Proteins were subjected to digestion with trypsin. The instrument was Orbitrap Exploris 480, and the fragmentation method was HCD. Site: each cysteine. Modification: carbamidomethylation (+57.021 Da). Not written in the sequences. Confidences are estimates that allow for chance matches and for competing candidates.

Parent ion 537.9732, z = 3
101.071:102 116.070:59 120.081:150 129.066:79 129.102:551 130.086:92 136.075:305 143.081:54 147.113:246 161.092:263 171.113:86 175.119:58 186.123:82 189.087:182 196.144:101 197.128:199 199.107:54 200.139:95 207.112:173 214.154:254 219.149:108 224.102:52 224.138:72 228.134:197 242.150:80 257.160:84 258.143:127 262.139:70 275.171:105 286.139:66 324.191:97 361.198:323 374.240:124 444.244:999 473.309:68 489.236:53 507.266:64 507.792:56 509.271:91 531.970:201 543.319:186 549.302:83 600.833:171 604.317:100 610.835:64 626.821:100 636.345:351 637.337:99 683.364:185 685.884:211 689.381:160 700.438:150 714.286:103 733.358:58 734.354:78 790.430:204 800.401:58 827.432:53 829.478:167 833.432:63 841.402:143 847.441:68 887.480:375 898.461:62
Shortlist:
- EIVANAGKEGAVVVQK: 99%
Mass error: -0.9 ppm | Share of listed intensity explained: 26% | Bond coverage: 7 of 15 | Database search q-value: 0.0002 | Neutral mass: 1610.898 Da | Order not shown by the fragments: E1-N5, A6-K8, G10-V12
What each peak is: 101.07 Q immonium; 129.10 y1-H2O; 130.09 y1-NH3; 147.11 y1; 257.16 y2-H2O; 258.14 y2-NH3; 275.17 y2; 324.19 b3-H2O; 374.24 y3; 473.31 y4; 509.27 b5-H2O; 531.97 p-H2O³⁺; 543.32 y11²⁺; 610.84 b13-H2O²⁺; 700.44 y7; 829.48 y8
Another precursor seems to contribute: TSPTSNLLDK, 2+, precursor 538.28. Ions: 189.09 b2; 262.14 y2; 286.14 b3; 689.38 y6; 790.43 y7; 887.48 y8